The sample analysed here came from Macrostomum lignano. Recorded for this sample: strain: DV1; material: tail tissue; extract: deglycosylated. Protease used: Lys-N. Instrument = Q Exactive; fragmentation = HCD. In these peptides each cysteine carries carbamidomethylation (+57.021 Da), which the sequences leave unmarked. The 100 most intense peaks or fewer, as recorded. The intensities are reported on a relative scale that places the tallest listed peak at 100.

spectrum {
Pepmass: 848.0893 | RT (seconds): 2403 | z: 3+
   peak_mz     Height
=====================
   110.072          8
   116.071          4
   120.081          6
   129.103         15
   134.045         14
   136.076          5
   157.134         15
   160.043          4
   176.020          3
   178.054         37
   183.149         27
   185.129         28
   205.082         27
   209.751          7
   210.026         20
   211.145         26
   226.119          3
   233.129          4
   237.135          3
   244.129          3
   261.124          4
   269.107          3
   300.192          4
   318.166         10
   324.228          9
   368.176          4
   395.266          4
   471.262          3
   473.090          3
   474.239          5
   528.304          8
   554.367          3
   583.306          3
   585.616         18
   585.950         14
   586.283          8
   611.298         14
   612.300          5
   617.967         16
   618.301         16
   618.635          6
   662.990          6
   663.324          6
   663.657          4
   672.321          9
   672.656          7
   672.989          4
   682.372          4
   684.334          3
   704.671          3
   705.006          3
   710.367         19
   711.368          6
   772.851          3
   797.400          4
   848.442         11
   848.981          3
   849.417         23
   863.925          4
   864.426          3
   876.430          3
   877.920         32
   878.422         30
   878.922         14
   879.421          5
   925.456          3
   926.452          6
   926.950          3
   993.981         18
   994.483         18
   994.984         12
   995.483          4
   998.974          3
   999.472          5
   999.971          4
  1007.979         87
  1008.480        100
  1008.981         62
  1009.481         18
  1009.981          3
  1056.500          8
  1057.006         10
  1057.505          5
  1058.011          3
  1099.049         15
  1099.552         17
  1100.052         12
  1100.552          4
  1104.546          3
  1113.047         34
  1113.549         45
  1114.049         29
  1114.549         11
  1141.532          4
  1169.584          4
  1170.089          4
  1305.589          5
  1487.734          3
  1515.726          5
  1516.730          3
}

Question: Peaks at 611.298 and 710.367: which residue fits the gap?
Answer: Difference 99.069, in line with valine (V) (residue mass 99.068).

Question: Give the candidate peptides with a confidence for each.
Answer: KDVMHVSGATDCSRPLPYPIIAD
Confidence: 99%

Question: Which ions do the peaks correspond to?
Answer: 1008.480: b18^2 13C, 1007.979: b18^2, 1008.981: b18^2 13C2, 1113.549: b20^2 13C, 1113.047: b20^2, 877.920: b16^2, 878.422: b16^2 13C, 1114.049: b20^2 13C2, 185.129: internal IA, 205.082: y2, 183.149: internal PL-CO, 211.145: internal PL, 710.367: b6, 1009.481: b18^2 13C3, 157.134: internal IA-CO, 134.045: y1, 611.298: b5, 878.922: b16^2 13C2, 1114.549: b20^2 13C3, 318.166: y3, 1057.006: b19^2 13C, 324.228: internal PII, 1056.500: b19^2, 110.072: immonium H, 528.304: y5, 711.368: b6 13C, 926.452: b17^2, 136.076: immonium Y, 879.421: b16^2 13C3, 1057.505: b19^2 13C2, 612.300: b5 13C, 474.239: b4, 999.472: b18-H2O^2 13C, 233.129: internal PY-CO, 395.266: internal PIIA, 1170.089: b21^2 13C, 797.400: b7, 1141.532: b11, 682.372: a6, 368.176: internal VMH, 261.124: internal PY, 1169.584: b21^2, 999.971: b18-H2O^2 13C2, 925.456: b9, 244.129: b2, 926.950: b17^2 13C, 998.974: b18-H2O^2, 237.135: internal HV, 471.262: internal PLPY, 772.851: b14^2, 1058.011: b19^2 13C3, 226.119: b2-H2O, 269.107: internal MH, 583.306: a5

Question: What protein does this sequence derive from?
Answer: Uncharacterized protein (BOX15_Mlig004483g1, A0A267ELJ2), residues 81 to 103 (shared; other genes: 1).

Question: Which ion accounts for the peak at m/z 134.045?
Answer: You are looking at y1 at m/z 134.045, which corresponds to the last residue (D), charge 1+.

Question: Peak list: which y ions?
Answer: y1, y2, y3 and y5.